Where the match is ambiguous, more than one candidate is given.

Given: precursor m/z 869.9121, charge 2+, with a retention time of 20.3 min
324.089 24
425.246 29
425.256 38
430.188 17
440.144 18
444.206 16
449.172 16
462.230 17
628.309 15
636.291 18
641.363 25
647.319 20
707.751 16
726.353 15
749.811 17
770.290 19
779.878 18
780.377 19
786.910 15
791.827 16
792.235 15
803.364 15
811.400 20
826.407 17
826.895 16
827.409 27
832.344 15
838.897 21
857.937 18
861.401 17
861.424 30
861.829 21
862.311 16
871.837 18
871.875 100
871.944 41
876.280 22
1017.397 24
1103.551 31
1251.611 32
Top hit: SKGESFESYEVAHLR
Chance of being right: 60%
Annotation:
324.089 24 ?
425.246 29 ?
425.256 38 y3
430.188 17 ?
440.144 18 ?
444.206 16 ?
449.172 16 ?
462.230 17 ?
628.309 15 ?
636.291 18 b6
641.363 25 ?
647.319 20 ?
707.751 16 ?
726.353 15 ?
749.811 17 ?
770.290 19 ?
779.878 18 ?
780.377 19 ?
786.910 15 ?
791.827 16 ?
792.235 15 ?
803.364 15 ?
811.400 20 ?
826.407 17 y14^2
826.895 16 ?
827.409 27 ?
832.344 15 ?
838.897 21 ?
857.937 18 ?
861.401 17 prec-NH3^2
861.424 30 ?
861.829 21 ?
862.311 16 ?
871.837 18 ?
871.875 100 ?
871.944 41 ?
876.280 22 ?
1017.397 24 ?
1103.551 31 y9
1251.611 32 ?

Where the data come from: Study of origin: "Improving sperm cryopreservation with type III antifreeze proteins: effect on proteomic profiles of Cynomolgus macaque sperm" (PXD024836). Sample details: organism: Macaca fascicularis; material: sperm. The sample was digested using trypsin. Instrument | timsTOF Pro.